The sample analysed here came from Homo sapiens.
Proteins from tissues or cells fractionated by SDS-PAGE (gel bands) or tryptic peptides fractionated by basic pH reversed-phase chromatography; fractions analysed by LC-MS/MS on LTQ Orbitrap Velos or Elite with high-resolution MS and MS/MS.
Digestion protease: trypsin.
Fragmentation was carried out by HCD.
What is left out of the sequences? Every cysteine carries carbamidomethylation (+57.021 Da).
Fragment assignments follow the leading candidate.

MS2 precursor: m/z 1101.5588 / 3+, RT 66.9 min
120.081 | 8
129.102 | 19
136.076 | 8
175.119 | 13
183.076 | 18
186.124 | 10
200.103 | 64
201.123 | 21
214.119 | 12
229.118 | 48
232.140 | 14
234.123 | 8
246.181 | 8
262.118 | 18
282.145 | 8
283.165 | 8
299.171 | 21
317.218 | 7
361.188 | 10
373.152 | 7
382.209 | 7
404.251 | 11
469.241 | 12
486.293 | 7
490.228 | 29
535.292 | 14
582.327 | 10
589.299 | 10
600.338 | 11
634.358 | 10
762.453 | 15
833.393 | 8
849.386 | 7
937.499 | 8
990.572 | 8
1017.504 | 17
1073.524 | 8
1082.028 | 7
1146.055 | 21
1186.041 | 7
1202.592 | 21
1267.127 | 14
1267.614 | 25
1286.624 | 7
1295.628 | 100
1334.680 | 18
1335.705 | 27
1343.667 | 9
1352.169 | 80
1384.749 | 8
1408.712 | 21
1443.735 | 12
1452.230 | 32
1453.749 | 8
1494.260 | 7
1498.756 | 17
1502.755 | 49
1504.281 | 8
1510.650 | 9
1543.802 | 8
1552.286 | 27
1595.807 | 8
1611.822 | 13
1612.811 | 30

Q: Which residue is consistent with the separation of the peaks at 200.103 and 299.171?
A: Subtraction gives 99.068, which matches the residue mass of valine (V) (99.068).

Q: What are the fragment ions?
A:
m/z 175.119: y(1) +R
m/z 232.140: y(2) +G
m/z 833.393: y(7)
m/z 1017.504: y(18)++
m/z 1082.028: y(19)++ +E
m/z 1146.055: y(20)++ +Q
m/z 1202.592: y(21)++ +L
m/z 1267.127: y(22)++ +E
m/z 1295.628: y(23)++ +G
m/z 1352.169: y(24)++ +L
m/z 1408.712: y(25)++ +L
m/z 1452.230: y(26)++ +S
m/z 1502.755: y(27)++ +T
m/z 1552.286: y(28)++ +V
m/z 200.103: b(2) +AQ
m/z 299.171: b(3) +V
m/z 600.338: b(6) +TSL
m/z 1286.624: y(23)-H2O++
m/z 1343.667: y(24)-NH3++
m/z 183.076: b(2)-NH3
m/z 282.145: b(3)-NH3
m/z 382.209: b(4)-H2O
m/z 469.241: b(5)-H2O
m/z 582.327: b(6)-H2O
m/z 201.123: internal-VT

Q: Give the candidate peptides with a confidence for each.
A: AQVTSLLGELQESQSRLEAATKECQALEGR, probability 0.99

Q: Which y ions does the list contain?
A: y1, y2, y7, y18, y19, y20, y21, y22, y23, y24, y25, y26, y27 and y28.

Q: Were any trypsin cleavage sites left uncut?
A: 2, namely after R16 and K22.